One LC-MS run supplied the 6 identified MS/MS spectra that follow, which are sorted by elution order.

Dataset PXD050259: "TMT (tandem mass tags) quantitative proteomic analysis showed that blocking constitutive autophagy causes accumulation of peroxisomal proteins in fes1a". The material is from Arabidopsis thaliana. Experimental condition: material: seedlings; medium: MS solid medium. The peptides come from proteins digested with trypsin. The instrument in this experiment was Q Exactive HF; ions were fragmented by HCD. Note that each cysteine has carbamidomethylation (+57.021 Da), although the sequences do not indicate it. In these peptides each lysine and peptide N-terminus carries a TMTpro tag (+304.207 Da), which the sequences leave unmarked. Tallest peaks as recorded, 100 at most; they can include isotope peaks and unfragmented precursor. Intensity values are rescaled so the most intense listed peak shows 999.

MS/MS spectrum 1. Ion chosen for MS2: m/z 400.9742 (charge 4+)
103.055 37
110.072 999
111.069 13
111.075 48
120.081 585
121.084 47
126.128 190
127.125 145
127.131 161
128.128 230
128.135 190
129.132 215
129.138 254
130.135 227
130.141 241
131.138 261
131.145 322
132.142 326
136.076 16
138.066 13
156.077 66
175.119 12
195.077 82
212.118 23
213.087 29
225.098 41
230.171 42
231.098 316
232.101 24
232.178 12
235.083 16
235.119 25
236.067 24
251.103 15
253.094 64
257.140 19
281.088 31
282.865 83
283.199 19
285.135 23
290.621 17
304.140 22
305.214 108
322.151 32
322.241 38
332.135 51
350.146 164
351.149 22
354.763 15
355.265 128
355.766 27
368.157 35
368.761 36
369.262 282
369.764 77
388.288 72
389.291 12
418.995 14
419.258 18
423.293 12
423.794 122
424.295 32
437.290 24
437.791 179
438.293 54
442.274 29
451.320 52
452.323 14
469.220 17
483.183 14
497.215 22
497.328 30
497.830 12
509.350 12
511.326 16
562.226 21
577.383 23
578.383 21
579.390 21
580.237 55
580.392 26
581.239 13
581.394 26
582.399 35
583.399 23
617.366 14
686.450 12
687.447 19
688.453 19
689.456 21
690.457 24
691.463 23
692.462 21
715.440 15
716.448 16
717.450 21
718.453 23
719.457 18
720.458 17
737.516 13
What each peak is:
mz,ion
231.10,y2
368.16,y3
483.18,y4
580.24,y5
290.62,y5++
737.52,b1
369.26,b1++
437.79,b2++
511.33,b3++
617.37,b5++
213.09,y2-H2O
350.15,y3-H2O
562.23,y5-H2O
225.10,DH-CO internal
235.12,HP internal
253.09,DH internal
257.14,HF-CO internal
285.14,HF internal
497.22,HFPD internal
110.07,imm. H
120.08,imm. F
305.21,intact tag
126.13,reporter ion
127.13,reporter ion
127.13,reporter ion
128.13,reporter ion
128.14,reporter ion
129.13,reporter ion
129.14,reporter ion
130.14,reporter ion
130.14,reporter ion
131.14,reporter ion
131.15,reporter ion
132.14,reporter ion
111.08,imm. H 13C
121.08,imm. F 13C
232.10,y2 13C
351.15,y3-H2O 13C
369.76,b1++ 13C
438.29,b2++ 13C
581.24,y5 13C
Peptide matches: {"KHFPDHPD": "confident"}
Modifications: only the fixed ones; Intensity explained: 78%; Bond coverage: 6 of 7

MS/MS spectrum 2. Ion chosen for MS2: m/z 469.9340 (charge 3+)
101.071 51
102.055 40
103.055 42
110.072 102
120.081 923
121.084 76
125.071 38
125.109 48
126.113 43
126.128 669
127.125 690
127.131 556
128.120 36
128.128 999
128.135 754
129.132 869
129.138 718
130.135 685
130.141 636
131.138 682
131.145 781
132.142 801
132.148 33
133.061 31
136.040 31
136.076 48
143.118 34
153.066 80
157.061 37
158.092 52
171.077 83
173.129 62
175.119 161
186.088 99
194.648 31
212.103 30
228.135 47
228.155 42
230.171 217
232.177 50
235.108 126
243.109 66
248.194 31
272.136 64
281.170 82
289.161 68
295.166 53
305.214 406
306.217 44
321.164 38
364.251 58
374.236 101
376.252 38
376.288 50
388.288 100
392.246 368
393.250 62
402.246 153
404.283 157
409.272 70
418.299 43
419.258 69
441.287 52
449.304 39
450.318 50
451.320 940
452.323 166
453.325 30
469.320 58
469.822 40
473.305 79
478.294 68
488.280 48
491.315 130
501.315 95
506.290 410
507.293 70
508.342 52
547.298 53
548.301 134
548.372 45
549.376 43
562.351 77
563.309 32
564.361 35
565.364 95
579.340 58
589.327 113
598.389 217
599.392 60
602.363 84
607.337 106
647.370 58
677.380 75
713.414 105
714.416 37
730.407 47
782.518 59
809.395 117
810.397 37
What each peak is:
mz,ion
175.12,y1
289.16,y2
402.25,y3
501.32,y4
602.36,y5
404.28,b1
491.32,b2
562.35,b3
677.38,b4
158.09,y1-NH3
272.14,y2-NH3
473.31,b2-H2O
376.29,a1
101.07,imm. Q
305.21,intact tag
126.13,reporter ion
127.13,reporter ion
127.13,reporter ion
128.13,reporter ion
128.14,reporter ion
129.13,reporter ion
129.14,reporter ion
130.14,reporter ion
130.14,reporter ion
131.14,reporter ion
131.15,reporter ion
132.14,reporter ion
132.15,reporter ion
306.22,intact tag 13C
Peptide matches: {"VSADQTVINR with an M+1 precursor": "probable"}
Modifications: only the fixed ones; Intensity explained: 60%; Bond coverage: 9 of 9

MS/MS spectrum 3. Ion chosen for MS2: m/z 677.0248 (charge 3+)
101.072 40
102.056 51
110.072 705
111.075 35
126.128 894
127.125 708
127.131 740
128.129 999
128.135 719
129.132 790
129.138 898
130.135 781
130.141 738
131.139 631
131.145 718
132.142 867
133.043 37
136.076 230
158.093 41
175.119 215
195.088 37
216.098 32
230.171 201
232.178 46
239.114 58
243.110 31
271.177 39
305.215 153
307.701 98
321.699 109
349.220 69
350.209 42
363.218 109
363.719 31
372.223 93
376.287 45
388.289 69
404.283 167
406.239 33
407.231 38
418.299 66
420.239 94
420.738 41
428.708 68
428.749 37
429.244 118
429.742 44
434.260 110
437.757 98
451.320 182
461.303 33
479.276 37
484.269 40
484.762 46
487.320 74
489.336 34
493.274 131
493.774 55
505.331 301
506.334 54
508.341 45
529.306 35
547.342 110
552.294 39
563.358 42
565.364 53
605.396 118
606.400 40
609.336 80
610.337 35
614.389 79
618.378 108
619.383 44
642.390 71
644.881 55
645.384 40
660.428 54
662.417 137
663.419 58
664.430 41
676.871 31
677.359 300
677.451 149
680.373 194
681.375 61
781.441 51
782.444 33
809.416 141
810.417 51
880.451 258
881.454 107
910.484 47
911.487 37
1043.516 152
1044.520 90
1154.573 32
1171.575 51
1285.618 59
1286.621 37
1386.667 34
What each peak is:
mz,ion
175.12,y1
609.34,y5
680.37,y6
809.42,y7
880.45,y8
1043.52,y9
1171.58,y10
1285.62,y11
1386.67,y12
404.28,b1
505.33,b2
642.39,b3
321.70,b3++
372.22,b4++
429.24,b5++
493.27,b6++
158.09,y1-NH3
271.18,y2-NH3
487.32,b2-H2O
363.22,b4-H2O++
420.24,b5-H2O++
484.27,b6-H2O++
484.76,b6-NH3++
376.29,a1
614.39,a3
216.10,TN internal
239.11,TH internal
243.11,NQ internal
101.07,imm. Q
102.06,imm. E
110.07,imm. H
136.08,imm. Y
305.22,intact tag
126.13,reporter ion
127.13,reporter ion
127.13,reporter ion
128.13,reporter ion
128.14,reporter ion
129.13,reporter ion
129.14,reporter ion
130.14,reporter ion
130.14,reporter ion
131.14,reporter ion
131.15,reporter ion
132.14,reporter ion
111.08,imm. H 13C
363.72,b4-H2O++ 13C
420.74,b5-H2O++ 13C
429.74,b5++ 13C
493.77,b6++ 13C
506.33,b2 13C
610.34,y5 13C
681.38,y6 13C
810.42,y7 13C
881.45,y8 13C
1044.52,y9 13C
1286.62,y11 13C
Peptide matches: {"VTHTNQYAEAGTYLR with an M+1 precursor": "confident"}
Modifications: only the fixed ones; Intensity explained: 82%; Bond coverage: 11 of 14

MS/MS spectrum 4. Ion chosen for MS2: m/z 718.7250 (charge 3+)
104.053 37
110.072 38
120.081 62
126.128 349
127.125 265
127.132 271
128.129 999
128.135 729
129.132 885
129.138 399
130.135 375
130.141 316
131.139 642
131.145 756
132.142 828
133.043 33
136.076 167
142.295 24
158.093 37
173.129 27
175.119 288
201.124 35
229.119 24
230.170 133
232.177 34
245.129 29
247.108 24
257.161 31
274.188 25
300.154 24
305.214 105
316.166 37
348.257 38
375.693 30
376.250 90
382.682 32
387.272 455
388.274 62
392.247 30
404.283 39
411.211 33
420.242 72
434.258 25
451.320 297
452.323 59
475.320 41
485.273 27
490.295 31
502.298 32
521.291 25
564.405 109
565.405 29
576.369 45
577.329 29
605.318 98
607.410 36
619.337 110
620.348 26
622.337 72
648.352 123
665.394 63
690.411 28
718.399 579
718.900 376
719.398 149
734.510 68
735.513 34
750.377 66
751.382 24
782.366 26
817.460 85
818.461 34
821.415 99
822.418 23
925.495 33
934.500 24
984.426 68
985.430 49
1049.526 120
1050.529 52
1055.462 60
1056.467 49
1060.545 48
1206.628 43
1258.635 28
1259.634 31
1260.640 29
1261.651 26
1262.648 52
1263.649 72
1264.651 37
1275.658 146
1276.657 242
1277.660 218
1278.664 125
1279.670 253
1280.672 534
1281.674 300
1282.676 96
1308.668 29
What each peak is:
mz,ion
451.32,y1
564.41,y2
734.51,y4
420.24,b1
521.29,b2
622.34,b3
782.37,b4
984.43,b6
1055.46,b7
392.25,a1
133.04,imm. C(cam)
136.08,imm. Y
305.21,intact tag
126.13,reporter ion
127.13,reporter ion
127.13,reporter ion
128.13,reporter ion
128.14,reporter ion
129.13,reporter ion
129.14,reporter ion
130.14,reporter ion
130.14,reporter ion
131.14,reporter ion
131.15,reporter ion
132.14,reporter ion
452.32,y1 13C
565.41,y2 13C
735.51,y4 13C
985.43,b6 13C
1056.47,b7 13C
Peptide matches: {"DTTCSDAYTVGLIK with an M+2 precursor": "confident"}
Modifications: only the fixed ones; Intensity explained: 56%; Bond coverage: 9 of 13

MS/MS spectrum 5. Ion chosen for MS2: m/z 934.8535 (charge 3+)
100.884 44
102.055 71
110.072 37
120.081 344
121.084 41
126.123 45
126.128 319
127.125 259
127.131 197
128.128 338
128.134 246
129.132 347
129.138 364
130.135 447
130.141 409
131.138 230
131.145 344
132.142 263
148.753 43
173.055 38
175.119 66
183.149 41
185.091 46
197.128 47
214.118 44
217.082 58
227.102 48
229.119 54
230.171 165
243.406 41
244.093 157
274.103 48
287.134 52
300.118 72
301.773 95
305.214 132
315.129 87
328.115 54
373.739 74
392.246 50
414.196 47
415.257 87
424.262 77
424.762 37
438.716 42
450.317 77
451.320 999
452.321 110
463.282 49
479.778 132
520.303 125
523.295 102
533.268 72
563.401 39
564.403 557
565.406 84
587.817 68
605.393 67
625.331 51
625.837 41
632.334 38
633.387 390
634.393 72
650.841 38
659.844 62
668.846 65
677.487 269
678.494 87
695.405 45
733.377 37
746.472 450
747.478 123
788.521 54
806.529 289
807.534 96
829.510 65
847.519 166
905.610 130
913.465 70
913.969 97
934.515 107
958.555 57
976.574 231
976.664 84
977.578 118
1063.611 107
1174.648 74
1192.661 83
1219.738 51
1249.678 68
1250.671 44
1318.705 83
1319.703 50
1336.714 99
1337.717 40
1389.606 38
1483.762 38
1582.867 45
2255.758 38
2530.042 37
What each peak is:
mz,ion
451.32,y1
564.40,y2
677.49,y3
806.53,y4
905.61,y5
1219.74,y8
392.25,b1
463.28,b2
520.30,b3
633.39,b4
746.47,b5
847.52,b6
976.57,b7
1063.61,b8
1249.68,b10
1483.76,b12
788.52,y4-H2O
829.51,b6-H2O
958.56,b7-H2O
605.39,a4
934.52,p+++
214.12,VN internal
217.08,ES internal
229.12,VE internal
244.09,NE internal
274.10,SEG internal
315.13,NEA internal
414.20,VNEA internal
102.06,imm. E
120.08,imm. F
305.21,intact tag
126.12,reporter ion
126.13,reporter ion
127.13,reporter ion
127.13,reporter ion
128.13,reporter ion
128.13,reporter ion
129.13,reporter ion
129.14,reporter ion
130.14,reporter ion
130.14,reporter ion
131.14,reporter ion
131.15,reporter ion
132.14,reporter ion
121.08,imm. F 13C
452.32,y1 13C
565.41,y2 13C
634.39,b4 13C
678.49,y3 13C
747.48,b5 13C
807.53,y4 13C
977.58,b7 13C
1250.67,b10 13C
Peptide matches: {"SAGILTESEGSFVNEAVELLK with an M+1 precursor": "confident"}
Modifications: only the fixed ones; Intensity explained: 77%; Bond coverage: 16 of 20

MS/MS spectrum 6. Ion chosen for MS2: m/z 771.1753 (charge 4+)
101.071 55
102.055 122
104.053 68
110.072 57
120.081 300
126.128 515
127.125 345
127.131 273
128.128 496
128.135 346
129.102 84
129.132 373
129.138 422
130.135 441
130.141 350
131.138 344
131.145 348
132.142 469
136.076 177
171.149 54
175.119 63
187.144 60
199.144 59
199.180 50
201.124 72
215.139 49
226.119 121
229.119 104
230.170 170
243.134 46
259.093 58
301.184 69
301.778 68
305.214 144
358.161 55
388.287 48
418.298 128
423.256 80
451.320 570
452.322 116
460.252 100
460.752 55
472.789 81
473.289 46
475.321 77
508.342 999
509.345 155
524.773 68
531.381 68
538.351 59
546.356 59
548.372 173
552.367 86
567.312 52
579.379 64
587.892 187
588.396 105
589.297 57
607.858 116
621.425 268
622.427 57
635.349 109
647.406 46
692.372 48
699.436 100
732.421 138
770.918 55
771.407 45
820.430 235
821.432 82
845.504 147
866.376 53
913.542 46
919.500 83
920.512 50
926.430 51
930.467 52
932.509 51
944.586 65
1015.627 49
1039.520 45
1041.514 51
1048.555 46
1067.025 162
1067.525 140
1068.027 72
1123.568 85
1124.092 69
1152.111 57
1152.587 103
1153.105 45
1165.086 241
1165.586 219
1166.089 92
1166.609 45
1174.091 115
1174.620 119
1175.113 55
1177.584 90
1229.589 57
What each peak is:
mz,ion
451.32,y1
508.34,y2
621.43,y3
418.30,b1
475.32,b2
635.35,b3
692.37,b4
820.43,b5
919.50,b6
1177.58,b8
1067.03,b16++
1123.57,b17++
1174.09,b18++
1165.09,b18-H2O++
358.16,VEE internal
101.07,imm. Q
102.06,imm. E
305.21,intact tag
126.13,reporter ion
127.13,reporter ion
127.13,reporter ion
128.13,reporter ion
128.14,reporter ion
129.13,reporter ion
129.14,reporter ion
130.14,reporter ion
130.14,reporter ion
131.14,reporter ion
131.15,reporter ion
132.14,reporter ion
452.32,y1 13C
509.35,y2 13C
622.43,y3 13C
821.43,b5 13C
920.51,b6 13C
1067.53,b16++ 13C
1068.03,b16++ 13C2
1165.59,b18-H2O++ 13C
1166.09,b18-H2O++ 13C2
Peptide matches: {"LGCGQVEELIEEARDELTLIGK with an M+1 precursor": "confident"}
Modifications: only the fixed ones; Intensity explained: 66%; Bond coverage: 13 of 21